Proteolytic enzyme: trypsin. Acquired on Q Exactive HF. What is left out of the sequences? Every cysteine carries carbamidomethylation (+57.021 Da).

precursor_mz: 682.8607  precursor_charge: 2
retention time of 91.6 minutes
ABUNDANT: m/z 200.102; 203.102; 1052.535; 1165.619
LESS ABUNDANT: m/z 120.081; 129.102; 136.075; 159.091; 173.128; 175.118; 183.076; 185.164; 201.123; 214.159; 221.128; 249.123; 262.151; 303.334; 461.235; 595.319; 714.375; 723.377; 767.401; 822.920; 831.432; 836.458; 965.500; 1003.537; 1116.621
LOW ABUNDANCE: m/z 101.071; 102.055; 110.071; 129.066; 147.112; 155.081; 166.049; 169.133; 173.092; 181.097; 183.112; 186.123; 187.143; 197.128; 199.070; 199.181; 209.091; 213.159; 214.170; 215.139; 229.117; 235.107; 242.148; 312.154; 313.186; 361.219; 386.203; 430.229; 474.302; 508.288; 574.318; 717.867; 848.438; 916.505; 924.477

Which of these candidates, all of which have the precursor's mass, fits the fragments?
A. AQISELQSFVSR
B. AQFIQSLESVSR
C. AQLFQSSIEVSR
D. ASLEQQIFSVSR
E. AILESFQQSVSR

A.

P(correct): 99%
What each peak is: 101.071 [immonium Q], 102.055 [immonium E], 120.081 [immonium F], 173.128 [internal IS-CO], 175.118 [y1], 183.076 [b2-NH3], 183.112 [internal IS-H2O], 200.102 [b2], 201.123 [internal IS], 235.107 [internal SF], 242.148 [internal QI], 262.151 [y2], 313.186 [b3], 361.219 [y3], 508.288 [y4], 595.319 [y5], 723.377 [y6], 836.458 [y7], 965.500 [y8], 1052.535 [y9], 1165.619 [y10]